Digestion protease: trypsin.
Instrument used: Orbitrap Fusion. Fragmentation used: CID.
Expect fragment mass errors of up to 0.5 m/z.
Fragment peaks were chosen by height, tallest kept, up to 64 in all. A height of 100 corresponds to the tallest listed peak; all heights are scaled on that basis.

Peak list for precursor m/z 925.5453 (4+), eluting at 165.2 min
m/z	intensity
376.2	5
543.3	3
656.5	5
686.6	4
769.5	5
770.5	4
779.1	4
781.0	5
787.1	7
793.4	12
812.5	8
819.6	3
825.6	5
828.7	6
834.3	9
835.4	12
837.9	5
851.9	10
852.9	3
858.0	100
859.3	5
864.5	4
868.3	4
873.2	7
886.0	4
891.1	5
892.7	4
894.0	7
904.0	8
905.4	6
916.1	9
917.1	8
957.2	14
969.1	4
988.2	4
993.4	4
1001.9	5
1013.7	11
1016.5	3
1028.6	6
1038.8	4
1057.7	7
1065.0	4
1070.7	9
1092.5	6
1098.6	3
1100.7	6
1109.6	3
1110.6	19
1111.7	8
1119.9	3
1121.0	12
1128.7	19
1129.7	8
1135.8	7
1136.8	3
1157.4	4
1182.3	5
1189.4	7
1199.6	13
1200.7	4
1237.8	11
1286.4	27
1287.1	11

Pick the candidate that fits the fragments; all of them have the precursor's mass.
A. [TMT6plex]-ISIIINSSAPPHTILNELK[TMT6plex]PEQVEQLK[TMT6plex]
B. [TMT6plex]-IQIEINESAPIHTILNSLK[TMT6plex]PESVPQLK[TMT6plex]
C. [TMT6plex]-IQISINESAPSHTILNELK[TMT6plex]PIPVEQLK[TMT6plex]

A
Tally of matched b and y ions: 25 for A, 8 for B and 8 for C.

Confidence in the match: 0.99
Peak assignments: y18^3 at 858.0 | y18^2 at 1286.4 | b9-18 at 1110.6 | b9 at 1128.7 | y12^2 at 957.2 | y8 at 1199.6 | y15^2 at 1121.0 | y16^3 at 793.4 | y10^2 at 835.4 | y13^2 at 1013.7 | y17^2 at 1237.8 | b19^3 at 834.3 | b9 13C at 1129.7 | y16^2 at 1189.4 | b15^2 at 894.0 | b8 at 1057.7 | y1 at 376.2 | b13^2 at 781.0 | b4 at 656.5 | b5 at 769.5 | y8 13C at 1200.7 | b3 at 543.3